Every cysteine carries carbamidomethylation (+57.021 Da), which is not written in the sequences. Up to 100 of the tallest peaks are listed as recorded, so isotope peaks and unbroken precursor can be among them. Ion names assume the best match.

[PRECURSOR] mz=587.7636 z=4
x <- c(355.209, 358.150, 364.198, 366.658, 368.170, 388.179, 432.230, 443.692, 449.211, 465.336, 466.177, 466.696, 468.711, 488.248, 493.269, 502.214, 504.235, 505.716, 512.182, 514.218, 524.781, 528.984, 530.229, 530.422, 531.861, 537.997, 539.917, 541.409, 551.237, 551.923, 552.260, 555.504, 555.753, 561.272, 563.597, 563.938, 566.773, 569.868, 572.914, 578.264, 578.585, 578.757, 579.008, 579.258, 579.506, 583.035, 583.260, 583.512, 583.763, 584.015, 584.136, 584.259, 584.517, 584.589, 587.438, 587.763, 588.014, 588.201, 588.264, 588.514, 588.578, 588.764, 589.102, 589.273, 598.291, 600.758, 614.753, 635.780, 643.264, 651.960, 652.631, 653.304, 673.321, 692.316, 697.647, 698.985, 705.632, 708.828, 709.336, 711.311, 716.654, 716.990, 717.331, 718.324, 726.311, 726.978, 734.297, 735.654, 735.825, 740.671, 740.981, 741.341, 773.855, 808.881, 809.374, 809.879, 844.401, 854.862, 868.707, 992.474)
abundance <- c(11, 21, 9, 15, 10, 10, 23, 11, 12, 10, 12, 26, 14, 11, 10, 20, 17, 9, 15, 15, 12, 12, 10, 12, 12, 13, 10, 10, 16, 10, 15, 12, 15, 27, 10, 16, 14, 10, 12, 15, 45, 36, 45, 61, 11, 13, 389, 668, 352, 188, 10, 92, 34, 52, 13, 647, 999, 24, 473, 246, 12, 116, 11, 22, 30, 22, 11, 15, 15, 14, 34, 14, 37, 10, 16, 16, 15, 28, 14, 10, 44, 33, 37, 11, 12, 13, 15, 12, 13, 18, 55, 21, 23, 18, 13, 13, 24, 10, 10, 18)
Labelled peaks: 355.209 [y3]; 366.658 [b7^2]; 432.230 [y8^2]; 449.211 [y12^3]; 466.696 [b9^2]; 502.214 [b10^2]; 514.218 [b5-18]; 552.260 [y10-18^2]; 555.504 [y21^4]; 555.753 [y21^4 isotope]; 561.272 [y10^2]; 583.260 [parent-18^4]; 583.512 [parent-17^4]; 583.763 [parent-17^4 isotope]; 584.015 [parent-17^4 2nd isotope]; 587.763 [parent^4]; 588.014 [parent^4 isotope]; 588.264 [parent^4 2nd isotope]; 588.514 [parent^4 3rd isotope]; 598.291 [y6]; 643.264 [b6-18]; 651.960 [y18^3]; 673.321 [y12^2]; 697.647 [y19^3]; 708.828 [y13^2]; 709.336 [y13^2 isotope]; 716.654 [y20^3]; 716.990 [y20^3 isotope]; 734.297 [b14-18^2]; 808.881 [y15^2]; 844.401 [y16^2]; 992.474 [y9]
Candidate peptides:
1. EAGHHEAAEASHEEHKGGEHAK	99%
Modified residues: none; Chemical formula: C96H142N34O36; Error: -3.1 ppm; Intensity explained: 77%; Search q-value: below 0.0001; Measured neutral mass: 2347.025 Da; Order not fixed by the main ion series: H5-E6, A8-E9, S11-H12, H15-K16, G17-E19, H20-K22

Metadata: Sample origin: Flavobacterium sp. F52. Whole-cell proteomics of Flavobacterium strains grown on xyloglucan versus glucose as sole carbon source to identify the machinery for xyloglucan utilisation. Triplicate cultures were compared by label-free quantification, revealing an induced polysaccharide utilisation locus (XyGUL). Experimental condition: strain: DSM2064 (UW101); material: whole cells; medium: minimal A medium with xyloglucan. Proteins were digested with trypsin. Instrument of acquisition: Orbitrap Fusion.